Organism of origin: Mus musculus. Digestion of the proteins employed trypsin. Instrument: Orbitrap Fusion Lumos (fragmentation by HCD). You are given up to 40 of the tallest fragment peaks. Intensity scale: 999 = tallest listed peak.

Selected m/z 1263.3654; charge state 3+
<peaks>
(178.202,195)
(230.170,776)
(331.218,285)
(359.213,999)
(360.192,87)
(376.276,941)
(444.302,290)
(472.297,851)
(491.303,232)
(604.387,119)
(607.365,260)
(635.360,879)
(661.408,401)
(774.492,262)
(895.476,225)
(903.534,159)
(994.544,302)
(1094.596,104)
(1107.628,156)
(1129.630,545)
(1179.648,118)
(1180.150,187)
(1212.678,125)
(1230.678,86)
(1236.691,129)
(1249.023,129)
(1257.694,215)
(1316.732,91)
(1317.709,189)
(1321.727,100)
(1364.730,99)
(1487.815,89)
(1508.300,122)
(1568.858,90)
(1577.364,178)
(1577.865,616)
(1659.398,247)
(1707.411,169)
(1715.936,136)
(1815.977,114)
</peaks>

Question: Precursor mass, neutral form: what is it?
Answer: It comes to 3787.074 Da, via (m/z − 1.00728) × 3.

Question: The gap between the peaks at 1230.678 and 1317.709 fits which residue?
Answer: Here the gap is 87.031, a match for serine (S) with its residue mass of 87.032.

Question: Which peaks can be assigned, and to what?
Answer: 230.170 = tag ion, 331.218 = a1, 359.213 = b1, 360.192 = int PYV, 376.276 = y1, 444.302 = a2, 472.297 = b2, 491.303 = y2, 604.387 = y3, 607.365 = a3, 635.360 = b3, 661.408 = y4, 774.492 = y5, 895.476 = b5, 903.534 = y6, 994.544 = b6, 1094.596 = b16^2, 1107.628 = b7, 1129.630 = y8, 1179.648 = b18^2, 1180.150 = b18^2 iso1, 1212.678 = y20^2, 1230.678 = y9, 1257.694 = p-NH3^3, 1317.709 = y10, 1321.727 = b21-NH3^2, 1364.730 = b9, 1487.815 = y12, 1568.858 = y26-NH3^2, 1577.364 = y26^2, 1577.865 = y26^2 iso1

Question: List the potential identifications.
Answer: [+229.1629]-EIYPYVIQELRPTLNELGISTPEELGLDK[+229.1629]
Confidence in the match: 99%

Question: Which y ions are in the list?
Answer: y1, y2, y3, y4, y5, y6, y8, y9, y10, y12, y20 and y26.

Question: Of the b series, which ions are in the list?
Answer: b1, b2, b3, b5, b6, b7, b9, b16 and b18.

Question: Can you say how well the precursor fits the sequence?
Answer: The calculated value is m/z 1263.3640, and the resulting error is +1.1 ppm.